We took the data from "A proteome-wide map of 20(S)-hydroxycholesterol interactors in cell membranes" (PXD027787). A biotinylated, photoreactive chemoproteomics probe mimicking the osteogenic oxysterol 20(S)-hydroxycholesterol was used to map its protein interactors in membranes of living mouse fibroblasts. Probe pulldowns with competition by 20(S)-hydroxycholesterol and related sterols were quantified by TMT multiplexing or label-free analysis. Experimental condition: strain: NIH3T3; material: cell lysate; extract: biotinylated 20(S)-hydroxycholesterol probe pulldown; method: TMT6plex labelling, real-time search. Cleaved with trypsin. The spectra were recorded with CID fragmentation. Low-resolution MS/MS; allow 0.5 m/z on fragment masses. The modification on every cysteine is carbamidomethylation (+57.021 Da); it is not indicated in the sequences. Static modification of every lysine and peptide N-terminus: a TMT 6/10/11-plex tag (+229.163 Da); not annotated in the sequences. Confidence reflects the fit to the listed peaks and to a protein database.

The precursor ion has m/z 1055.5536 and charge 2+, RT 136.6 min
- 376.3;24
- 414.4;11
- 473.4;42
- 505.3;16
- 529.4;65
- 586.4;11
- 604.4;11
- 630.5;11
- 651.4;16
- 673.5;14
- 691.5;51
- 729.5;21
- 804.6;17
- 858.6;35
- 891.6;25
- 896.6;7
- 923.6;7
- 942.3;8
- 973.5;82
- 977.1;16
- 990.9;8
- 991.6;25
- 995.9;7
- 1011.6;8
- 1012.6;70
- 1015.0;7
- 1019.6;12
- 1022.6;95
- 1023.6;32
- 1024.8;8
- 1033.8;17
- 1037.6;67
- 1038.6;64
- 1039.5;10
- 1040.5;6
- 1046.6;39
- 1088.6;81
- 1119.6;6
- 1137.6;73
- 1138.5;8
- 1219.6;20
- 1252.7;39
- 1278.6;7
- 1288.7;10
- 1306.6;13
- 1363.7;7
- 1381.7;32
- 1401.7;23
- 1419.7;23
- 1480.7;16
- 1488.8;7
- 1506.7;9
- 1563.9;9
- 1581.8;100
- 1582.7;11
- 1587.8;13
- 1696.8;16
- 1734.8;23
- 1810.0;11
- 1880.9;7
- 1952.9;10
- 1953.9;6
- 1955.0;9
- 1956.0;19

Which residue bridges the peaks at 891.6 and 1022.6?
The two peaks differ by 131.0; this matches methionine (M), residue mass 131.0.

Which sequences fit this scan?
{"ALDTVEDDMSISVEK": "secure"}

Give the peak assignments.
y12 = 1581.8 | y7 = 1022.6 | b7 = 973.5 | b8 = 1088.6 | y8 = 1137.6 | b3 = 529.4 | y4 = 691.5 | parent-H2O 2+ = 1046.6 | y9 = 1252.7 | b6 = 858.6 | y7 isotope = 1023.6 | y10 = 1381.7 | y6 = 891.6 | y1 = 376.3 | b14 = 1734.8 | b11 = 1419.7 | b11-H2O = 1401.7 | b5 = 729.5 | b9 = 1219.6 | y5 = 804.6 | y13 = 1696.8 | y2 = 505.3 | y11 = 1480.7 | y4-H2O = 673.5 | b10 = 1306.6 | b13-H2O = 1587.8 | y14 = 1810.0 | y3-H2O = 586.4 | y3 = 604.4 | y12 isotope = 1582.7 | b2 = 414.4 | b4 = 630.5 | b10-H2O = 1288.7 | y12-H2O = 1563.9 | b12 = 1506.7 | y8 isotope = 1138.5 | y14-H2O 2+ = 896.6 | y10-H2O = 1363.7 | a10 = 1278.6 | b12-H2O = 1488.8 | y8-H2O = 1119.6

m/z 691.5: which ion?
Ion: y4. m/z: 691.5. Corresponds to the last 4 residues (SVEK), charge 1+.

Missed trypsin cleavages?
No site was missed.

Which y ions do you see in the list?
y1, y2, y3, y4, y5, y6, y7, y8, y9, y10, y11, y12, y13 and y14.